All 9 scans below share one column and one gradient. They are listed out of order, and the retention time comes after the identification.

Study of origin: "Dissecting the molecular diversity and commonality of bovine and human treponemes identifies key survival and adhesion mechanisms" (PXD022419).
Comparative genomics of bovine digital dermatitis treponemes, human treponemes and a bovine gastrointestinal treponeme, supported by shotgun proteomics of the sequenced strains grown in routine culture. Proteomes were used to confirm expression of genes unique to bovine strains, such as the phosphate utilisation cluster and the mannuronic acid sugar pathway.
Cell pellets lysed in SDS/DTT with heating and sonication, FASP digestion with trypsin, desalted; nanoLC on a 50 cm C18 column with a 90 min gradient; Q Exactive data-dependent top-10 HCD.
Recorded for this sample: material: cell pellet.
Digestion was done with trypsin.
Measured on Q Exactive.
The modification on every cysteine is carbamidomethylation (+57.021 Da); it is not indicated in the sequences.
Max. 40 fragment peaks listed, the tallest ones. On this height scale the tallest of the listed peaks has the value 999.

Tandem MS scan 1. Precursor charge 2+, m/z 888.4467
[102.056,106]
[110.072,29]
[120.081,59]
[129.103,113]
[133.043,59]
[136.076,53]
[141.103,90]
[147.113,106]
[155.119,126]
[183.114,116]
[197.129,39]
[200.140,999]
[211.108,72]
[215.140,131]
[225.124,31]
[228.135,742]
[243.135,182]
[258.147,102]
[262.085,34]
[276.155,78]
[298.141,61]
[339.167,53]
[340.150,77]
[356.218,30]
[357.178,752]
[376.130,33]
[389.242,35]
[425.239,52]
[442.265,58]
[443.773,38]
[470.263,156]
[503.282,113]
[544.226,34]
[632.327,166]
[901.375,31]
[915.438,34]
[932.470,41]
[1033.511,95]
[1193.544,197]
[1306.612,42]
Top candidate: NIELLCTNSVENIEK, 99%
Annotation:
147.113 y1+
276.155 y2+
389.242 y3+
503.282 y4+
632.327 y5+
932.470 y8+
1033.511 y9+
1193.544 y10+
228.135 b2+
357.178 b3+
470.263 b4+
129.103 y1-H2O+
258.147 y2-H2O+
915.438 y8-NH3+
211.108 b2-NH3+
339.167 b3-H2O+
340.150 b3-NH3+
200.140 a2+
442.265 a4+
215.140 int(IE-CO)
225.124 int(IE-H2O)
243.135 int(IE)
262.085 int(CT)
356.218 int(IEL)
376.130 int(CTN)
102.056 imm(E)
133.043 imm(C(cam))
RT: 53.6 min

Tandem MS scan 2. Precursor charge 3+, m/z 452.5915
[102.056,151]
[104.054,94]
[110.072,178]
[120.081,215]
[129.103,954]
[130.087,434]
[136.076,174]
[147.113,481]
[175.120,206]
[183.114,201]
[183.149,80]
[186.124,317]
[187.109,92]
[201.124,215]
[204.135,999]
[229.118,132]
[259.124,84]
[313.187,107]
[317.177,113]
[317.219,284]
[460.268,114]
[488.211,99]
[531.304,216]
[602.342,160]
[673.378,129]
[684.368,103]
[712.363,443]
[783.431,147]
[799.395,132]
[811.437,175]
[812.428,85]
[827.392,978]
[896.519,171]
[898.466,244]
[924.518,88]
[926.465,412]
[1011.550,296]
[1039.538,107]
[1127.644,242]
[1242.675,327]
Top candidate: IDSERPIEVLGK, 99%
Annotation:
147.113 y1+
204.135 y2+
317.219 y3+
1127.644 y10+
1242.675 y11+
229.118 b2+
811.437 b7+
1039.538 b9+
129.103 y1-H2O+
130.087 y1-NH3+
186.124 y2-H2O+
187.109 y2-NH3+
201.124 a2+
1011.550 a9+
488.211 int(DSER)
102.056 imm(E)
RT: 37.5 min

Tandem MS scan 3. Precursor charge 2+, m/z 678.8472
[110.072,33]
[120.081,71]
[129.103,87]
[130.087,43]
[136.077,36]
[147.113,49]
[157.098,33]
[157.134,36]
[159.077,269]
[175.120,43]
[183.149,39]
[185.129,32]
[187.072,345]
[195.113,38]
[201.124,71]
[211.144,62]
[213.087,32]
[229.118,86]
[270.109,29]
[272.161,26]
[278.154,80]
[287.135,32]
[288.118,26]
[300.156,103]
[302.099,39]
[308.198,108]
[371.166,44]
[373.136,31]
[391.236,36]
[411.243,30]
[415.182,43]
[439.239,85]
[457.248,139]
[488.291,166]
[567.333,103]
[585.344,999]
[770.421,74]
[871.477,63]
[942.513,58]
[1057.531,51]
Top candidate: DALDATGQPPLMK, 99%
Annotation:
147.113 y1+
278.154 y2+
391.236 y3+
488.291 y4+
585.344 y5+
770.421 y7+
871.477 y8+
942.513 y9+
1057.531 y10+
187.072 b2+
300.156 b3+
415.182 b4+
129.103 y1-H2O+
130.087 y1-NH3+
159.077 a2+
272.161 a3+
157.134 int(AL-CO)
183.149 int(PL-CO)
185.129 int(AL)
195.113 int(PP)
201.124 int(LD-CO)
211.144 int(PL)
229.118 int(LD)
270.109 int(DAT-H2O)
287.135 int(TGQ)
288.118 int(DAT)
308.198 int(PPL)
439.239 int(PPLM)
RT: 46.3 min

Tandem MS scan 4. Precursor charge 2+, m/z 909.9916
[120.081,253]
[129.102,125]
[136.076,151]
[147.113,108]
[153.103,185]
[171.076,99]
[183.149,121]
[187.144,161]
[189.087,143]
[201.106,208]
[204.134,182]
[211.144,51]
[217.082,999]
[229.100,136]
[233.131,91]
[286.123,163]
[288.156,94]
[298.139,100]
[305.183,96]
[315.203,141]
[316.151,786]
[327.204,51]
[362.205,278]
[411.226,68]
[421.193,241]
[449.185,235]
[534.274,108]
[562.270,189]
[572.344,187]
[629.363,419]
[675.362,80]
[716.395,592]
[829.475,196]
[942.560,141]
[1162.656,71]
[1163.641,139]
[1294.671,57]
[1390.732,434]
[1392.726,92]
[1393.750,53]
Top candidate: TDVLPMGYLISGPIGTGK, 99%
Annotation:
147.113 y1+
204.134 y2+
305.183 y3+
362.205 y4+
572.344 y6+
629.363 y7+
716.395 y8+
829.475 y9+
942.560 y10+
1162.656 y12+
1390.732 y14+
217.082 b2+
316.151 b3+
129.102 y1-H2O+
298.139 b3-H2O+
411.226 b4-H2O+
189.087 a2+
288.156 a3+
183.149 int(LP-CO)
201.106 int(PM-CO)
211.144 int(LP)
229.100 int(PM)
286.123 int(PMG)
449.185 int(PMGY)
562.270 int(PMGYL)
136.076 imm(Y)
RT: 70.9 min

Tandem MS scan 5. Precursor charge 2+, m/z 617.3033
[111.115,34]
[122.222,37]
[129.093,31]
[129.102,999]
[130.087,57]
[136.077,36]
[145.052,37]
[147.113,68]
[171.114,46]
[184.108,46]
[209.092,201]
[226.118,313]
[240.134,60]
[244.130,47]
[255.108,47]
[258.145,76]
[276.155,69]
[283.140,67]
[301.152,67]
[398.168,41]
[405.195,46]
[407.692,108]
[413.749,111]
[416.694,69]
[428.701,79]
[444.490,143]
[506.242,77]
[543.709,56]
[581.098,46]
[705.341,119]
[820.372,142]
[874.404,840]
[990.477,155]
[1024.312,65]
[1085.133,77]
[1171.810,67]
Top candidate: DKGIDAQTEEK, 99%
Annotation:
147.113 y1+
276.155 y2+
405.195 y3+
506.242 y4+
705.341 y6+
820.372 y7+
990.477 y9+
244.130 b2+
301.152 b3+
129.102 y1-H2O+
130.087 y1-NH3+
258.145 y2-H2O+
226.118 b2-H2O+
283.140 b3-H2O+
RT: 16.7 min

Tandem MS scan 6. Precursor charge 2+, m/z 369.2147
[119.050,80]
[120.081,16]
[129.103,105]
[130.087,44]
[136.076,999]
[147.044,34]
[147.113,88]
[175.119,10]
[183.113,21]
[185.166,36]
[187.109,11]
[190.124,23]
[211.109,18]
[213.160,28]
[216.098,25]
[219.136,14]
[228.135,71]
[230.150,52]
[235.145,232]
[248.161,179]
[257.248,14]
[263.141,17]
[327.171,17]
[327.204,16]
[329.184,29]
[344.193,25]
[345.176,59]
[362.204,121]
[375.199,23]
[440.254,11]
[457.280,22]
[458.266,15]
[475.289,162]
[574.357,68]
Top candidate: YVVAGTK, 98%
Annotation:
147.113 y1+
248.161 y2+
475.289 y5+
574.357 y6+
263.141 b2+
362.204 b3+
129.103 y1-H2O+
130.087 y1-NH3+
230.150 y2-H2O+
457.280 y5-H2O+
458.266 y5-NH3+
235.145 a2+
228.135 int(VAG)
327.204 int(VVAG)
329.184 int(VAGT)
136.076 imm(Y)
RT: 23.5 min

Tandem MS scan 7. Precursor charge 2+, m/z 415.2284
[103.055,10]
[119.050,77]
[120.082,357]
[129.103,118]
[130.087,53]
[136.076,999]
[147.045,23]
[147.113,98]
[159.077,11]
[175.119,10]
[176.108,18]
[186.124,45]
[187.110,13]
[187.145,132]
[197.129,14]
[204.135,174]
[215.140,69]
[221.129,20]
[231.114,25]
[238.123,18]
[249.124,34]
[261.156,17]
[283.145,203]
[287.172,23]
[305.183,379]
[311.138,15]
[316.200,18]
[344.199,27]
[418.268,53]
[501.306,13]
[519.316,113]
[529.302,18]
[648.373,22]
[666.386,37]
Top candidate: YFTITGK, 99%
Annotation:
147.113 y1+
204.135 y2+
305.183 y3+
418.268 y4+
519.316 y5+
666.386 y6+
311.138 b2+
129.103 y1-H2O+
130.087 y1-NH3+
186.124 y2-H2O+
187.110 y2-NH3+
287.172 y3-H2O+
501.306 y5-H2O+
648.373 y6-H2O+
283.145 a2+
159.077 int(TG)
187.145 int(TI-CO)
197.129 int(TI-H2O)
215.140 int(TI)
221.129 int(FT-CO)
231.114 int(FT-H2O)
249.124 int(FT)
120.082 imm(F)
136.076 imm(Y)
RT: 37.2 min

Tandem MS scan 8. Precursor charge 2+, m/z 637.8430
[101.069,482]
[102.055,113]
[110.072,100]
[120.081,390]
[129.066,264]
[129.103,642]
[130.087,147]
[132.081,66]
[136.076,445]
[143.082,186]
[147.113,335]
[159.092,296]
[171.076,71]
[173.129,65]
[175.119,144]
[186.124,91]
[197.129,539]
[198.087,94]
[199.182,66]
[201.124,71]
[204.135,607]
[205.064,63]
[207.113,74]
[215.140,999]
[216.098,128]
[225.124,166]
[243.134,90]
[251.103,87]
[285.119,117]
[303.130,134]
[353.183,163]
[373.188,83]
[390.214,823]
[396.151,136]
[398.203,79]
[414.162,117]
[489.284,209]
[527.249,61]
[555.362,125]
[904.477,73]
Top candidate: EIQSNTLVWGK, 99%
Annotation:
147.113 y1+
204.135 y2+
390.214 y3+
489.284 y4+
243.134 b2+
129.103 y1-H2O+
130.087 y1-NH3+
186.124 y2-H2O+
373.188 y3-NH3+
225.124 b2-H2O+
353.183 b3-H2O+
102.055 a1+
215.140 a2+
198.087 int(QS-H2O)
216.098 int(QS)
285.119 int(SNT-H2O)
303.130 int(SNT)
159.092 imm(W)
RT: 45.2 min

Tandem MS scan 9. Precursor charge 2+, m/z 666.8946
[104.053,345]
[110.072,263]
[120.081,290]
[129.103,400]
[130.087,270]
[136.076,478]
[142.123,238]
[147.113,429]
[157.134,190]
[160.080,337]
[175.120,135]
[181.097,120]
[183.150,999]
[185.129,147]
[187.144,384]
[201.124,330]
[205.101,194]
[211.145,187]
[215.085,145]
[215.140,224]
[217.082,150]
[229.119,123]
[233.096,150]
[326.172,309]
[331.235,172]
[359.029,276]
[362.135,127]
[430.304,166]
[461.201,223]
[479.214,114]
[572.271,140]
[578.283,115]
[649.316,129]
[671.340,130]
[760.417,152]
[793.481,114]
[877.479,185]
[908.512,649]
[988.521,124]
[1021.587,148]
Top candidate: LTPIDYTVVALK, 99%
Annotation:
147.113 y1+
331.235 y3+
430.304 y4+
793.481 y7+
908.512 y8+
1021.587 y9+
215.140 b2+
129.103 y1-H2O+
130.087 y1-NH3+
187.144 a2+
326.172 int(PID)
479.214 int(DYTV)
136.076 imm(Y)
RT: 60.6 min